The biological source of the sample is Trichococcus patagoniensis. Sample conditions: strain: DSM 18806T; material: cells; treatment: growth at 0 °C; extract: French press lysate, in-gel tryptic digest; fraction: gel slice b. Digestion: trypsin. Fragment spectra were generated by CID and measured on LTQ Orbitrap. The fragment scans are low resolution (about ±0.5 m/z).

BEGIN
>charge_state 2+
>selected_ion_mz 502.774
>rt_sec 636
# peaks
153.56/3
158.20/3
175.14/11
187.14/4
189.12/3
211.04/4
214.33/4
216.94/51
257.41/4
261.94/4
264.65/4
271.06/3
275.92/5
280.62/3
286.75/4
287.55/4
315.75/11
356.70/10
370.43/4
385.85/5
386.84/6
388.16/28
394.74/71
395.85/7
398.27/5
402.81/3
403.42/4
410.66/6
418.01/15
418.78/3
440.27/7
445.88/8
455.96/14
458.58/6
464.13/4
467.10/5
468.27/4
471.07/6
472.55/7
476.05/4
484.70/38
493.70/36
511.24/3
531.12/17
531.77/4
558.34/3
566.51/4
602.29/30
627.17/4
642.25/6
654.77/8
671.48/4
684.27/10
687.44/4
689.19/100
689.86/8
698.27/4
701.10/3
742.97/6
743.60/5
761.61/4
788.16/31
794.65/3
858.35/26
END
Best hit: SEVSAIRDK (0.99)
Mods: none | Theoretical neutral mass: 1003.5298 Da | Intensity explained: 56% | Protein's organism: Trichococcus patagoniensis
Labelled peaks:
- b2, 216.94
- y2, 261.94
- b3, 315.75
- y7(2+), 394.74
- y3, 418.01
- b5-H2O, 455.96
- parent-H2O(2+), 493.70
- y4, 531.12
- y5, 602.29
- y6, 689.19
- y7, 788.16
- b8, 858.35